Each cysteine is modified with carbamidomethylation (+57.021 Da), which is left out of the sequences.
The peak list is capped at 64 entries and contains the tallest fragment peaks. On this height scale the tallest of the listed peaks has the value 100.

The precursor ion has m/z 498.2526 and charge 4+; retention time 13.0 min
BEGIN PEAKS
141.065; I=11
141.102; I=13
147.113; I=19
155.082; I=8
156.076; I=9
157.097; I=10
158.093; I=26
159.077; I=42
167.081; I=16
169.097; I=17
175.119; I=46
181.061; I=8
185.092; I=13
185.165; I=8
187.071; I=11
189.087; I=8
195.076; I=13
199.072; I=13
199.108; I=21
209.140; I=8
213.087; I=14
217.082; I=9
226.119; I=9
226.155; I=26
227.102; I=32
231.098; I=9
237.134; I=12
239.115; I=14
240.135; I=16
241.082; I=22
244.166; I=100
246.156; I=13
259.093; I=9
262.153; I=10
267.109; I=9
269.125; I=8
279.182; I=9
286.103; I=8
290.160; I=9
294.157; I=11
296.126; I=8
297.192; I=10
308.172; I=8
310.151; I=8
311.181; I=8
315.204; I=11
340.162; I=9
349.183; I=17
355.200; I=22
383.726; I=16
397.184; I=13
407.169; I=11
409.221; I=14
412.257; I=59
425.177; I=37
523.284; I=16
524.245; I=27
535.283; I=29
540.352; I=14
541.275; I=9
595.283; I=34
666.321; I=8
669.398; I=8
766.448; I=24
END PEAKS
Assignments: 141.07 b2-18, 147.11 y1, 159.08 b2, 226.16 y2-18, 244.17 y2, 297.19 y3-18, 308.17 int. HVA, 310.15 int. ATH, 315.20 y3, 355.20 int. PEK, 383.73 y7(2+), 409.22 int. ATHV, 412.26 y4, 425.18 int. DATH, 540.35 y5, 669.40 y6, 766.45 y7
Top hit: SADATHVAPSESAPEKPAPK (high, 90%)
Modifications: none | Calculated mass: 1988.9803 Da | Error: +0.5 ppm | Matched intensity: 40% | Bonds covered: 8 of 19 | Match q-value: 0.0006 | Order not shown by the fragments: S1-A2, D3-A13

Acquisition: Proteins were subjected to digestion with trypsin. Spectra were acquired by HCD fragmentation.